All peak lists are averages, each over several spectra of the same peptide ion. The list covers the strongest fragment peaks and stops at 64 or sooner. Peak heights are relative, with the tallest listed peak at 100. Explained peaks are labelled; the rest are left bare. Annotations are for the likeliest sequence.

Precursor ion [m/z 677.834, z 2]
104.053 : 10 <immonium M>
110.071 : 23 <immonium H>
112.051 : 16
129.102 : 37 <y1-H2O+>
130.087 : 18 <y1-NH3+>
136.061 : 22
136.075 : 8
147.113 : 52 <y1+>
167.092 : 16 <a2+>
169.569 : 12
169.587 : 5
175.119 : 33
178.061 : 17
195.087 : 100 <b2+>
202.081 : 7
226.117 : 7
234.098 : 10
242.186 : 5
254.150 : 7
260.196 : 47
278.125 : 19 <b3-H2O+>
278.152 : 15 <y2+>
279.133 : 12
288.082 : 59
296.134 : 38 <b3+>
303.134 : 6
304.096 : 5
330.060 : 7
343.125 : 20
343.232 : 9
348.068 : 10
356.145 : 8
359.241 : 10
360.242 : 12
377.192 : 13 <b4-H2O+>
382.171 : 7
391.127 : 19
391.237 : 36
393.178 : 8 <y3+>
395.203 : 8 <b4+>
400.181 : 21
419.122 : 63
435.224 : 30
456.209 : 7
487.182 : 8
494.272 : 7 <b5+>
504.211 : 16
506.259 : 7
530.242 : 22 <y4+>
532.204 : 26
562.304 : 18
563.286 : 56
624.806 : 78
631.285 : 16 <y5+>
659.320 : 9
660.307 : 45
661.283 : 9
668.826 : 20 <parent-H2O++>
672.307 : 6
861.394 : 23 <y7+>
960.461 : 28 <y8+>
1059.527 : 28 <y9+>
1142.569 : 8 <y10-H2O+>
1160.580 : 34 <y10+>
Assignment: GHTVVMVTHDMK
Probability correct: 0.99
Runners-up: none found
Cleavages seen: 9 of 11

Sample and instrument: Biological source: Escherichia coli. The technique used to fragment the peptides was HCD.